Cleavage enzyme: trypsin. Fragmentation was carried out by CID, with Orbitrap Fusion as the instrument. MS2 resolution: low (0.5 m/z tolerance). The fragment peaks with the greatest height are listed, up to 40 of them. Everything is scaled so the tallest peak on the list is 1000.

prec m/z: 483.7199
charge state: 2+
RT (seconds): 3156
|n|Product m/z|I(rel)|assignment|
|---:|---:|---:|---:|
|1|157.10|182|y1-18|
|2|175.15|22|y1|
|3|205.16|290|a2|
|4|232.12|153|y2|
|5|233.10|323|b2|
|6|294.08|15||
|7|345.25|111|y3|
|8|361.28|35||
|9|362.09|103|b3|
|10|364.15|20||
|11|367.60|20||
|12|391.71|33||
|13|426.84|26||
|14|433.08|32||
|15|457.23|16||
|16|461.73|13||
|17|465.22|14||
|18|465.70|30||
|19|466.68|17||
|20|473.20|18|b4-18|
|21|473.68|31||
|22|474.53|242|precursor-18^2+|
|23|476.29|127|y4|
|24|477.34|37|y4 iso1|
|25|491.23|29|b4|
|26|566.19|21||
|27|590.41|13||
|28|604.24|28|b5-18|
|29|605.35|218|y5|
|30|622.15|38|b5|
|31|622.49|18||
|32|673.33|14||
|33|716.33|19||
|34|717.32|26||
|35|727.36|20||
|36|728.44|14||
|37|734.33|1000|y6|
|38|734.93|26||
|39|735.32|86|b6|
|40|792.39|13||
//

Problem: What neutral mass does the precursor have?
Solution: 965.425 Da, the result of (m/z minus 1.00728) times 2.

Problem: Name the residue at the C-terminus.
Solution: That is arginine (R).

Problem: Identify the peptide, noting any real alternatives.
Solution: TMEEMIGR (99%)

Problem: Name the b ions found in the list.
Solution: b2, b3, b4, b5 and b6.